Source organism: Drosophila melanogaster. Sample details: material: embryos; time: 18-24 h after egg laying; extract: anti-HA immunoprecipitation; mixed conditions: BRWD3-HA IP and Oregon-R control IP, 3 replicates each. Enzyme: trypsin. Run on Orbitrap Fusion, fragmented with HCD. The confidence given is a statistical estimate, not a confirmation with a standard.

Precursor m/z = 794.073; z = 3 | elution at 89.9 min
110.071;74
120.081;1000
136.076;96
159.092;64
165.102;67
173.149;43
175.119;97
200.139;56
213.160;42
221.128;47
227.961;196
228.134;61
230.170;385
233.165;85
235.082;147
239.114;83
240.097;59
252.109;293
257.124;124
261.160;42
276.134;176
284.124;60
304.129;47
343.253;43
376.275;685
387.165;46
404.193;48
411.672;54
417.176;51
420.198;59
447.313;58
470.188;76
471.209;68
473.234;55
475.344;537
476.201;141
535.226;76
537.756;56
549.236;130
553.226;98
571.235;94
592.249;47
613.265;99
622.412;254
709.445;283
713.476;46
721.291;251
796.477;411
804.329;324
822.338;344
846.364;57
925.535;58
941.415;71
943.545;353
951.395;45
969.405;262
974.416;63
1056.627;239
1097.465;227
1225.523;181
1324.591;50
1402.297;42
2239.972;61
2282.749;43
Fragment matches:
110.071	H immonium
120.081	F immonium
200.139	int QV-CO
213.160	int VL
228.134	int QV
230.170	whole tag
233.165	int LF-CO
235.082	b(2)-NH3
252.109	b(2)
257.124	int QQ
261.160	int LF
276.134	int FQ
284.124	int PAD
376.275	y(1)
404.193	int FQQ
411.672	b(8)++
420.198	b(4)
470.188	int PADGE
475.344	y(2)
476.201	b(9)-H2O++
535.226	b(5)
549.236	b(10)++
571.235	int PADGET
592.249	b(6)
613.265	b(11)++
622.412	y(3)
709.445	y(4)
721.291	b(7)
796.477	y(5)
804.329	b(8)-H2O
822.338	b(8)
925.535	y(6)-H2O
941.415	a(9)
943.545	y(6)
951.395	b(9)-H2O
969.405	b(9)
1056.627	y(7)
1097.465	b(10)
1225.523	b(11)
1324.591	b(12)
Suggested sequence: NHPADGETFQQVLFSSFVK(tmt)
Estimated confidence: 0.99
Molecular formula: C106[13C]4H163N26[15N]O32
Calculated monoisotopic mass: 2379.2062 Da
Protein: Unconventional myosin ID (Myo31DF, Q23978)
Residues: 844-862
Order not shown by the fragments: N1-H2, P3-A4